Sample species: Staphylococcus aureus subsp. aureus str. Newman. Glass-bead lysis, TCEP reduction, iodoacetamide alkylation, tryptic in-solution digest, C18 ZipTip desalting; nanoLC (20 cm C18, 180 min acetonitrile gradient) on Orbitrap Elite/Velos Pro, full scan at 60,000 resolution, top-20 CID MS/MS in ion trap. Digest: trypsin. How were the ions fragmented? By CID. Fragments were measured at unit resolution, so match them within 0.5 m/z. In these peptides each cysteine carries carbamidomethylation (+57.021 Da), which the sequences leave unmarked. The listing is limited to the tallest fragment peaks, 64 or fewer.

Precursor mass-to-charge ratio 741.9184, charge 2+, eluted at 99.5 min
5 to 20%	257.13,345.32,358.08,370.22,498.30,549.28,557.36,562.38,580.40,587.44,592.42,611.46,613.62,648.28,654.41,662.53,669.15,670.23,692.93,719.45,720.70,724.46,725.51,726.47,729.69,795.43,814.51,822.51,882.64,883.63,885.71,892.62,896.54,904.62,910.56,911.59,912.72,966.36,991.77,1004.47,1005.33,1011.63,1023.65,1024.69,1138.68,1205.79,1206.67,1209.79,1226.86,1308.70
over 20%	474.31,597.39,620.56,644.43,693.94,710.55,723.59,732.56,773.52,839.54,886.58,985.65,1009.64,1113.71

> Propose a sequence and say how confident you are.
AGQIQVLEGLEAVR, 0.99

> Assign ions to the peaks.
mz,ion
257.13,b3
345.32,y3
370.22,b4
474.31,y4
498.30,b5
557.36,y10^2+
580.40,b6-NH3
587.44,y5
597.39,b6
644.43,y6
669.15,y12-H2O^2+
710.55,b7
732.56,parent-H2O^2+
773.52,y7
822.51,b8-NH3
839.54,b8
886.58,y8
896.54,b9
985.65,y9
991.77,b10-H2O
1009.64,b10
1113.71,y10
1138.68,b11
1209.79,b12 or y11-NH3
1226.86,y11
1308.70,b13